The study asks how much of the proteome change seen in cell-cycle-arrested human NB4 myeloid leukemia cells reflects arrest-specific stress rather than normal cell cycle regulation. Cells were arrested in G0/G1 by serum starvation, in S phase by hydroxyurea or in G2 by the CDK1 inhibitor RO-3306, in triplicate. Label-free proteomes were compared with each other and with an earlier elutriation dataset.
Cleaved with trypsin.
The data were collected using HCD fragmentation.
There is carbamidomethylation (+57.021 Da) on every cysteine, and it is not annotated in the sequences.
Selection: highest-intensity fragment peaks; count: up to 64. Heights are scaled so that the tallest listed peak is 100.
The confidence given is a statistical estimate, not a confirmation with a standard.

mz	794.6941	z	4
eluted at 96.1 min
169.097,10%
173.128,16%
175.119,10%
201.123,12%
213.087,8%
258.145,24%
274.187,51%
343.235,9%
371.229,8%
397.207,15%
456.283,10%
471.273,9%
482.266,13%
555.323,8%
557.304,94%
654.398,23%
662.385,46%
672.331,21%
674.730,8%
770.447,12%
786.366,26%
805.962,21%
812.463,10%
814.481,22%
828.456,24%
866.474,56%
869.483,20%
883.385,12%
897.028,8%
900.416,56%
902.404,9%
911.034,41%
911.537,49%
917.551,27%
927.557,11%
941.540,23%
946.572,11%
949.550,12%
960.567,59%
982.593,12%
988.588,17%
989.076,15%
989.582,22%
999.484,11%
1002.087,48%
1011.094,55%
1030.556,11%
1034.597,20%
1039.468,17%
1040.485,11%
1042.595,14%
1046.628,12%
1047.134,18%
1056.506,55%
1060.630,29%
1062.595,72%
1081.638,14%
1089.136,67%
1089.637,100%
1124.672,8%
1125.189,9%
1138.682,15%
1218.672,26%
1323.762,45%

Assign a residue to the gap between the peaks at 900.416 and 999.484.
Gap of 99.068 observed, consistent with residue mass 99.068 for valine (V).

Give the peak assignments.
175.119 [y1+ +R] | 274.187 [y2+ +V] | 557.304 [y5+ +PAD] | 672.331 [y6+ +D] | 786.366 [y7+ +N] | 900.416 [y8+ +N] | 999.484 [y9+ +V] | 1056.506 [y10+ +G] | 828.456 [b7+] | 941.540 [b8+ +I] | 471.273 [b8++] | 770.447 [b13++] | 805.962 [b14++ +A] | 911.034 [b16++ +PI] | 960.567 [b17++ +V] | 1011.094 [b18++ +T] | 1060.630 [b19++ +V] | 1089.136 [b20++ +G] | 883.385 [y8-NH3+] | 1002.087 [b18-H2O++] | 169.097 [int(AP)] | 173.128 [int(VT-CO)] | 201.123 [int(VT)] | 213.087 [int(DP)] | 258.145 [int(TVG)] | 911.537 [b16++ 13C] | 1089.637 [b20++ 13C]

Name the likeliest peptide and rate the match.
RTQIVTEIISEIRAPIVTVGVNNDPADVR (prob. 0.99)

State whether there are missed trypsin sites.
2; cleavage was missed after R1 and R13.

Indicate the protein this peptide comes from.
Condensin complex subunit 3 (NCAPG, Q9BPX3), residues 458 to 486.

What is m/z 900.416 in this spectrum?
Ion: y8+. m/z: 900.416. Corresponds to the last 8 residues (NNDPADVR), charge 1+.

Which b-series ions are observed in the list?
b7, b8, b13, b14, b16, b17, b18, b19 and b20.